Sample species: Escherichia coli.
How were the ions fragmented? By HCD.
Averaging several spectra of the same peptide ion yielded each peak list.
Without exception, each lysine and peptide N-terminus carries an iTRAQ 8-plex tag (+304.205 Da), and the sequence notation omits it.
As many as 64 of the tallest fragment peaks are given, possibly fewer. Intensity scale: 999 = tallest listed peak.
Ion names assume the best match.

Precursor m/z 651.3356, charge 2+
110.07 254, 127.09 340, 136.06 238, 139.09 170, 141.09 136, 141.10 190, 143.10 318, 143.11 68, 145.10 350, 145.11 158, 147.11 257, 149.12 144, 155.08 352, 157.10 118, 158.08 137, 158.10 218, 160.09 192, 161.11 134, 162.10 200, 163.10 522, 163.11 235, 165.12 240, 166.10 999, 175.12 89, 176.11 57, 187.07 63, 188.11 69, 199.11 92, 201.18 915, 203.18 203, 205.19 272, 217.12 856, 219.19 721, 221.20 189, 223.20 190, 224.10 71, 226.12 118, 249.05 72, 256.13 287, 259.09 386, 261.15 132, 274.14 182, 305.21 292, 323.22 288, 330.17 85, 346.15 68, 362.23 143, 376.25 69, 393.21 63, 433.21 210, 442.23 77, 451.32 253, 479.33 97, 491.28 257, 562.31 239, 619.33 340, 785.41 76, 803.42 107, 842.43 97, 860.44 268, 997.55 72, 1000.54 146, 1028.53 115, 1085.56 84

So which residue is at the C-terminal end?
Threonine [T].

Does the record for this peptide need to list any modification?
No, none.

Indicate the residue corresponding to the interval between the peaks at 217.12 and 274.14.
The spacing comes out at 57.02. That corresponds to glycine (G), residue mass 57.02.

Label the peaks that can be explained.
217.12 = y2, 274.14 = y3, 442.23 = y5, 362.23 = b1, 491.28 = b2, 562.31 = b3, 619.33 = b4, 803.42 = b6, 860.44 = b7, 1028.53 = b9, 1085.56 = b10, 199.11 = y2-H2O, 256.13 = y3-H2O, 785.41 = b6-H2O, 842.43 = b7-H2O, 1000.54 = a9, 226.12 = internal-AGP, 305.21 = intact tag

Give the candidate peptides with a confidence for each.
GEAGPSGPAGPT
Estimated confidence: 0.99
Could also be: none in contention

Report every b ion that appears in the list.
b1, b2, b3, b4, b6, b7, b9 and b10.

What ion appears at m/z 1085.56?
What appears at m/z 1085.56 is b10, namely the first 10 residues (GEAGPSGPAG), charge 1+.

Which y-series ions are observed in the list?
y2, y3 and y5.